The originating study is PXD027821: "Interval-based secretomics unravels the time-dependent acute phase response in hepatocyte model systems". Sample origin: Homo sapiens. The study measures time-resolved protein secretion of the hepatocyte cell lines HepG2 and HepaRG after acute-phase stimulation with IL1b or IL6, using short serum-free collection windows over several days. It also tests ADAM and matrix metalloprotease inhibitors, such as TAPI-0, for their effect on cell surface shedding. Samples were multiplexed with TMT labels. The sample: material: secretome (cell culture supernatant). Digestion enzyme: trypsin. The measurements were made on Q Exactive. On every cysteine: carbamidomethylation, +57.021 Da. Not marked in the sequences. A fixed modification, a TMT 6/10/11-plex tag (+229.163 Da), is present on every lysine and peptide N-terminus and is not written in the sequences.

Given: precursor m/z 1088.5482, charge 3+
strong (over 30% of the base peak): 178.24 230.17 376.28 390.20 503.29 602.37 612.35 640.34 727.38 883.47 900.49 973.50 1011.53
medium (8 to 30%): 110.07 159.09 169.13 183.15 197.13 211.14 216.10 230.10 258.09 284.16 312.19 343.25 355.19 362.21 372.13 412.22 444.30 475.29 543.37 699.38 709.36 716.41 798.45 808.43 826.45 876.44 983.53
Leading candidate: CLHSVGQPLTGQGEPVSQWPCNPEK
Reliability: 99%
Not ruled out: nothing close
Elemental formula: C136[13C]8H225N37[15N]2O43S2
Calculated monoisotopic mass: 3262.6269 Da
Precursor error: -1.3 ppm
Share of listed intensity explained: 89%
Backbone bonds with an ion: 12 of 24
Source protein: Phosphoenolpyruvate carboxykinase [GTP], mitochondrial (PCK2, Q16822)
Organism: Homo sapiens
Peak annotations:
m/z 110.07: immonium H
m/z 169.13: int PV-CO
m/z 183.15: int PL-CO
m/z 197.13: int PV
m/z 211.14: int PL
m/z 216.10: int SQ
m/z 230.10: int PC-CO
m/z 230.17: intact tag
m/z 258.09: int PC
m/z 284.16: int PVS
m/z 312.19: int PLT
m/z 355.19: b4-H2O++
m/z 362.21: a1+
m/z 372.13: int PCN
m/z 376.28: y1+
m/z 390.20: b1+
m/z 412.22: int PVSQ
m/z 475.29: a2+
m/z 503.29: b2+
m/z 602.37: y3+
m/z 612.35: a3+
m/z 640.34: b3+
m/z 699.38: y4-NH3+
m/z 709.36: b4-H2O+
m/z 716.41: y4+
m/z 727.38: b4+
m/z 798.45: a5+
m/z 808.43: b5-H2O+
m/z 826.45: b5+
m/z 876.44: y5+
m/z 883.47: b6+
m/z 973.50: y6+
m/z 983.53: a7+
m/z 1011.53: b7+